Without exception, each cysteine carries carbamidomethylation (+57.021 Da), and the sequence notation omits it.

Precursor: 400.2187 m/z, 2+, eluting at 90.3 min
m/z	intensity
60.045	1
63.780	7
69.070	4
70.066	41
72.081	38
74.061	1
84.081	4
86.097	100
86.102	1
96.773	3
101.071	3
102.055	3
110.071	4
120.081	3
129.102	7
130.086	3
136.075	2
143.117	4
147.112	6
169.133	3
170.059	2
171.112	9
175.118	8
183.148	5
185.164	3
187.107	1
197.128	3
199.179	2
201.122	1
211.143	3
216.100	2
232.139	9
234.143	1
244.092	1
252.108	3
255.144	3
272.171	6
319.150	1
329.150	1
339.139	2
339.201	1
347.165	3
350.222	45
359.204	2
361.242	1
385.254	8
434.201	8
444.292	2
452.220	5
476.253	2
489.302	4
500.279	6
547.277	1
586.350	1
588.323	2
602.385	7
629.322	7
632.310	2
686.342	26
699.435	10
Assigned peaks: 175.12 -> y1 | 272.17 -> y2 | 385.25 -> y3 | 500.28 -> y4 | 629.32 -> y5 | 686.34 -> y6 | 171.11 -> b2 | 255.14 -> y2-NH3 | 143.12 -> a2 | 183.15 -> int. LP-CO | 211.14 -> int. LP | 70.07 -> Imm-P | 86.10 -> Imm-L/I | 102.06 -> Imm-E
Possible identities:
- IGEDLPR - 99%
PTMs: none | Theoretical neutral mass: 798.4236 Da | Intensity explained: 51% | Cleavages seen: 6 of 6 | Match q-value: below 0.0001 | Stretches of unproven order: none
Apparently also in the isolation window: VPLQTLK, charge 2, m/z 399.76; its peaks: 147.11 -> y1 | 197.13 -> b2 | 361.24 -> y3 | 489.30 -> y4 | 602.39 -> y5 | 699.44 -> y6

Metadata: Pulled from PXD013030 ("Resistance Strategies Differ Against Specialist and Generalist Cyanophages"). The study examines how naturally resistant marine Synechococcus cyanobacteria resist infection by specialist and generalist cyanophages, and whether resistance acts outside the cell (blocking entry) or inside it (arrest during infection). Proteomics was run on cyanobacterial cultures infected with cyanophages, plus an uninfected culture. Conditions of this sample: organism: Synechococcus; treatment: cyanophage infection. The digesting enzyme was trypsin. MS instrument: Q Exactive | fragmentation: HCD.